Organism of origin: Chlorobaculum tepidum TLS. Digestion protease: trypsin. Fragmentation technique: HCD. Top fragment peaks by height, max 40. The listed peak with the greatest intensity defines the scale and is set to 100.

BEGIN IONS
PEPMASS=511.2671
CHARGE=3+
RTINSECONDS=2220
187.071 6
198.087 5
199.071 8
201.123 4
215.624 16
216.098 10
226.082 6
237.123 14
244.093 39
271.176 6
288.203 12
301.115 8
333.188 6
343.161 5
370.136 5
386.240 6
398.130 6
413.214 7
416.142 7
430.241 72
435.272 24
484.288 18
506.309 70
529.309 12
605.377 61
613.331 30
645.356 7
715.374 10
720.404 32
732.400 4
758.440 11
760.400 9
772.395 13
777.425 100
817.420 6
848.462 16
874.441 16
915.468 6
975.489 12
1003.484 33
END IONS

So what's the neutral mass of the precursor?
Using (m/z − 1.00728) × 3, the mass is 1530.779 Da.

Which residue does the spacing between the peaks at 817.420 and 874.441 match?
The residue mass of glycine (G) is 57.021, which matches the gap of 57.021.

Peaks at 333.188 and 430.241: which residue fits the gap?
For a gap of 97.053, the match is proline (P), with residue mass 97.053.

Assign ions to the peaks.
333.188: y3 +ASR, 430.241: y4 +P, 215.624: y4²⁺, 529.309: y5 +V, 715.374: y7 +GE, 772.395: y8 +G, 484.288: b4, 613.331: b5 +E, 760.400: b6 +F, 817.420: b7 +G, 874.441: b8 +G, 1003.484: b9 +E, 413.214: y4-NH3, 732.400: a6, 975.489: a9, 226.082: internal-GGE-H2O, 244.093: internal-GGE, 343.161: internal-GGEV

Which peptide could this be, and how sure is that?
RLVDEFGGEVPASR (confidence 0.99)

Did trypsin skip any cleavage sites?
Count: 1. Location: after R1.